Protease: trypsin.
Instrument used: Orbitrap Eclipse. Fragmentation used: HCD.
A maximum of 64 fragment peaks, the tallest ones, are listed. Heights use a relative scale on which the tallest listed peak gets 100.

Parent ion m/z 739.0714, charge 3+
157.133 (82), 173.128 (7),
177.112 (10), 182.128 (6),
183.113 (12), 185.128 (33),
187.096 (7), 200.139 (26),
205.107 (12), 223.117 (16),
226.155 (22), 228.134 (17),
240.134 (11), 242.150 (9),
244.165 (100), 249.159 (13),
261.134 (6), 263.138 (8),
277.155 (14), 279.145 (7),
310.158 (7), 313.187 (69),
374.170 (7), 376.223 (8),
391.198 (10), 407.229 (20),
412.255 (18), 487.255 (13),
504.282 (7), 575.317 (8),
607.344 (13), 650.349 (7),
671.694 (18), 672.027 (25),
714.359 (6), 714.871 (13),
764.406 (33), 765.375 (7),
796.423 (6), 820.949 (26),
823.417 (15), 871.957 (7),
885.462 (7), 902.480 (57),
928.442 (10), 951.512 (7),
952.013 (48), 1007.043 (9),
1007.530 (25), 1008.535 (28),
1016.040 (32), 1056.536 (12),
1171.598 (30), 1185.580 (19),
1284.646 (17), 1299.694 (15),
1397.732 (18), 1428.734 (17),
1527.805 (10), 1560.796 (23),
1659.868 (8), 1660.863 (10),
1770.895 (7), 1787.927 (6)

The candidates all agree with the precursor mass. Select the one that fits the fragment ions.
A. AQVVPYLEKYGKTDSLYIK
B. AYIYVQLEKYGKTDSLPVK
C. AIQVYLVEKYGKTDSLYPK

AIQVYLVEKYGKTDSLYPK, choice C. Ion matches (b and y): 0 for A, 0 for B and 21 for C.

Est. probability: 99%
Peak labels: 244.165: y2, 157.133: a2, 313.187: b3, 902.480: y15^2, 952.013: y16^2, 764.406: y13^2, 185.128: b2, 1016.040: y17^2, 1171.598: y10, 1008.535: y9, 820.949: y14^2, 200.139: internal QV-CO, 1007.530: y17-NH3^2, 226.155: y2-H2O, 407.229: y3, 412.255: b4, 228.134: internal QV, 1428.734: y12, 823.417: y7, 1299.694: y11, 277.155: internal YL, 714.871: y12^2, 607.344: y5, 249.159: internal YL-CO, 1527.805: y13, 391.198: internal QVY, 1007.043: y17-H2O^2, 242.150: internal IQ, 376.223: internal VYL, 263.138: internal VY, 575.317: b5, 951.512: y8, 650.349: y11^2, 504.282: internal IQVY, 796.423: b14-NH3^2